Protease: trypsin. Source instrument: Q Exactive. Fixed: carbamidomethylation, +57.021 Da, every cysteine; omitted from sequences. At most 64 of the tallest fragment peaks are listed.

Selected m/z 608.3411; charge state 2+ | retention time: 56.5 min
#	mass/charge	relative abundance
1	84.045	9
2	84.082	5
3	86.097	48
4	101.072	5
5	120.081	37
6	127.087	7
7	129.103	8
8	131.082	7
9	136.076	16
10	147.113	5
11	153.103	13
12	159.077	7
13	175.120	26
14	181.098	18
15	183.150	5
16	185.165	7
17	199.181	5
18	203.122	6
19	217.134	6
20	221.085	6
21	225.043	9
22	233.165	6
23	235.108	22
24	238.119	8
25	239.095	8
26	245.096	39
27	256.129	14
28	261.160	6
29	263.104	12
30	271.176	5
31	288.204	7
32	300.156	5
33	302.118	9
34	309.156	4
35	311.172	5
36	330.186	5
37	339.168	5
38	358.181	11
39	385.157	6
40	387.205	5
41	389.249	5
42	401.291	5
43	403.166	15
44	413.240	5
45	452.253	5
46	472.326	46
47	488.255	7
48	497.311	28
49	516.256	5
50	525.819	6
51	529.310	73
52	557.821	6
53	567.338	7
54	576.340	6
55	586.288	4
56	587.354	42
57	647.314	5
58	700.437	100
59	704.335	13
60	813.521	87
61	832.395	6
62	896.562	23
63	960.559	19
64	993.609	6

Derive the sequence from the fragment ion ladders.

The precursor is at m/z 608.3411, its charge is 2+, and its neutral mass is 1214.668 Da.

We read the y series from the C-terminus, starting from water plus a proton (19.018):
y1 175.120: +156.102 = R
y2 288.204: +113.084 = L/I
y3 401.291: +113.087 = L/I
y4 472.326: +71.035 = A
y5 587.354: +115.028 = D
y6 700.437: +113.083 = L/I
y7 813.521: +113.084 = L/I
y8 960.559: +147.038 = M(+15.99)
Subtract the last y ion from the whole peptide (MH+): 255.12 = a gap of unknown composition

The b ions, taken from the N-terminus, build up from a proton (1.007):
b2 159.077: +158.070 = a gap that fits A + S, or G + T (order open)
b3 256.129: +97.052 = P
b4 403.166: +147.037 = M(+15.99)
b5 516.256: +113.090 = L/I

That gives <gap 158.070>PM[+15.9949]LLDALLR; these steps do not settle the rest. Each L may be isoleucine.

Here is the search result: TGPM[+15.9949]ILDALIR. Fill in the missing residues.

The gap of 158.070 is TG, calculated 158.069.
Its calculated mass is 1214.669 Da, and the precursor gives 1214.668.

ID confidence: 0.99
Assigned peaks: 175.120 (y1+), 288.204 (y2+), 401.291 (y3+), 472.326 (y4+), 587.354 (y5+), 700.437 (y6+), 813.521 (y7+), 960.559 (y8+), 529.310 (y9++), 557.821 (y10++), 159.077 (b2+), 256.129 (b3+), 403.166 (b4+), 516.256 (b5+), 271.176 (y2-NH3+), 896.562 (y8-CH4SO+), 993.609 (y9-CH4SO+), 497.311 (y9-CH4SO++), 525.819 (y10-CH4SO++), 238.119 (b3-H2O+), 339.168 (b4-CH4SO+), 385.157 (b4-H2O+), 452.253 (b5-CH4SO+), 131.082 (a2+), 488.255 (a5+), 245.096 (internal PM[+15.9949]), 300.156 (internal LDA), 302.118 (internal GPM[+15.9949]), 358.181 (internal PM[+15.9949]I), 413.240 (internal ILDA), 86.097 (immonium L/I)